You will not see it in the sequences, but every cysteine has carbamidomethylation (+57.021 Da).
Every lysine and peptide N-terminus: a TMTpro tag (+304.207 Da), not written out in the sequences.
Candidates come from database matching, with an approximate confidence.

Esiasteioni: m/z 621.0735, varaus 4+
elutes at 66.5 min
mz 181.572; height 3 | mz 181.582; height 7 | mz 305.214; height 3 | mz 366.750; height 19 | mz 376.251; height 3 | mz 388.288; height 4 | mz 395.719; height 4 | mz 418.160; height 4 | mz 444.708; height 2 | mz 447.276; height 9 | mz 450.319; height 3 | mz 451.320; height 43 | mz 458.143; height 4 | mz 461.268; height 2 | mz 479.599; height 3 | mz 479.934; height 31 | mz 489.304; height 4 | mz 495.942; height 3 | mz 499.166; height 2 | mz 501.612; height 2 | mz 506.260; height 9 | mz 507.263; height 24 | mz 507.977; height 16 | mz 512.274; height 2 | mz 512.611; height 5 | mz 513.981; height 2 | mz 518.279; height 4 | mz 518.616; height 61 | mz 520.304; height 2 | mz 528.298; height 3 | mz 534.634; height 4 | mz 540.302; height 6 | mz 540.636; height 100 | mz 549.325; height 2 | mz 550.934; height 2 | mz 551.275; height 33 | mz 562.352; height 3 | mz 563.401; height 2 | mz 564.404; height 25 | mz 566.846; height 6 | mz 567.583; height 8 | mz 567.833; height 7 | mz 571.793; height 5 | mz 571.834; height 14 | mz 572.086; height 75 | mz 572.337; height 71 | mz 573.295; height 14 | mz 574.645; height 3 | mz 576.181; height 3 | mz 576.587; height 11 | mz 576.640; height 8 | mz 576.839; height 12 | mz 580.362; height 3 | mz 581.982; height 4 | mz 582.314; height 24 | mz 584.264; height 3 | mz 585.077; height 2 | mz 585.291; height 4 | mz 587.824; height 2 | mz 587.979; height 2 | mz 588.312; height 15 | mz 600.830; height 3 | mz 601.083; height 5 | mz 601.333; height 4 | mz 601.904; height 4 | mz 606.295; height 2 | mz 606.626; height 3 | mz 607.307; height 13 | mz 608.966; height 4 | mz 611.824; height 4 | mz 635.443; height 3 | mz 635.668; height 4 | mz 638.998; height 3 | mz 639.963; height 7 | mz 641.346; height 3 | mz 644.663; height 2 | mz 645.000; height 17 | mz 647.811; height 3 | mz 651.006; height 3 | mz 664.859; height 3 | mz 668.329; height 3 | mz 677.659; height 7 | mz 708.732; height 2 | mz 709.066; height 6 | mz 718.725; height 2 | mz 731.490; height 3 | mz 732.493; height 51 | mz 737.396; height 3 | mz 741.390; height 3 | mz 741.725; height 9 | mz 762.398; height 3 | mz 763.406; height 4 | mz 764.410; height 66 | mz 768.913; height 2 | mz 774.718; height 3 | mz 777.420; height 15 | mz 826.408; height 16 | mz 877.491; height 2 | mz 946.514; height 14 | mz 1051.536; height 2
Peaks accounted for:
m/z 451.32: y1 +K
m/z 564.40: y2 +L
m/z 635.44: y3 +A
m/z 732.49: y4 +P
m/z 366.75: y4^2
m/z 528.30: y6^2 +RS(ph)
m/z 479.93: y9^3 +PRE
m/z 573.30: y11^3 +LS(ph)
m/z 376.25: b1 +A
m/z 562.35: b3 +SV
m/z 764.41: b5 +SD
m/z 877.49: b6 +L
m/z 639.96: b14^3
m/z 677.66: b15^3 +L
m/z 946.51: b7-H3PO4
m/z 664.86: b10-H3PO4^2
m/z 826.41: b12-H3PO4^2
m/z 305.21: whole tag
Sequence: ASVSDLS(ph)PRERS(ph)PALK
Certainty: 0.99
Mods: phosphorylation on S7 and phosphorylation on S12
Mass error: -1.5 ppm
Matched intensity: 30%
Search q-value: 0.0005
From protein: Thyroid hormone receptor-associated protein 3 (Thrap3, Q569Z6)
Protein's organism: Mus musculus

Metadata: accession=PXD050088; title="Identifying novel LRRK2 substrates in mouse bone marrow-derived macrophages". The biological material was derived from Mus musculus. Cells lysed in urea buffer, reduced, alkylated, digested with LysC and trypsin, TMTpro 16-plex labelled and pooled. Phosphopeptides enriched by sequential metal oxide affinity chromatography (SMOAC), basic reversed-phase fractionated, analysed on an Orbitrap Eclipse with HCD MS2 or SPS MS3. Experimental condition: material: bone marrow-derived macrophages. The proteins had been digested by trypsin. Run on Orbitrap Eclipse, fragmented with CID.